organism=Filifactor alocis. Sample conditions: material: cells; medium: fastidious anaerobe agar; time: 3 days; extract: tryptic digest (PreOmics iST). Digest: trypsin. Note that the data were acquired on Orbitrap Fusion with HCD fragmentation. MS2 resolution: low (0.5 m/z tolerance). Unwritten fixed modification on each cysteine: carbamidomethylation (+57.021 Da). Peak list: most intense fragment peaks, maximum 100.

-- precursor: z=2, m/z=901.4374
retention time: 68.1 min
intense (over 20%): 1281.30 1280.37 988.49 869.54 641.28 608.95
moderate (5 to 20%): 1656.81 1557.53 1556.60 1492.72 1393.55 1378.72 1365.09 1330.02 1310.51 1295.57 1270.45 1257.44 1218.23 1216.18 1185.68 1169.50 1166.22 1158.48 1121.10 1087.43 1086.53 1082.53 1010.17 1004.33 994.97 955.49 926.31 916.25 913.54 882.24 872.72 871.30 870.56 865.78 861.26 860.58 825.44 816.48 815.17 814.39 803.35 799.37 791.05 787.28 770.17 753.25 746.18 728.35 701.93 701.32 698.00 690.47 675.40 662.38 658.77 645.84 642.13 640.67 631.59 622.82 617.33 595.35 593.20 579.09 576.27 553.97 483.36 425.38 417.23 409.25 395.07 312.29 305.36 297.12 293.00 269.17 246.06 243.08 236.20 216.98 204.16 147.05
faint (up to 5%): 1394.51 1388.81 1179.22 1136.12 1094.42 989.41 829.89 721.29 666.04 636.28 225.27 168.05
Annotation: y1 at 147.05, b2-H2O at 236.20, y2 at 246.06, y3 at 409.25, b9++ at 576.27, y9++ at 593.20, b5 at 617.33, y11++ at 701.32, b6-H2O at 728.35, b6 at 746.18, y6 at 814.39, b8 at 988.49, b8 isotope at 989.41, y9 at 1185.68, b10 at 1280.37, b11 at 1393.55, b11 isotope at 1394.51, b12 at 1556.60
Candidate sequences:
* RPM[Oxidation]TDEEIYELYVK (confidence 99%)
Elemental formula: C80H124N18O27S; Intensity explained: 19%; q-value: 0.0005; Taxon: Filifactor alocis; Observed mass: 1800.860 Da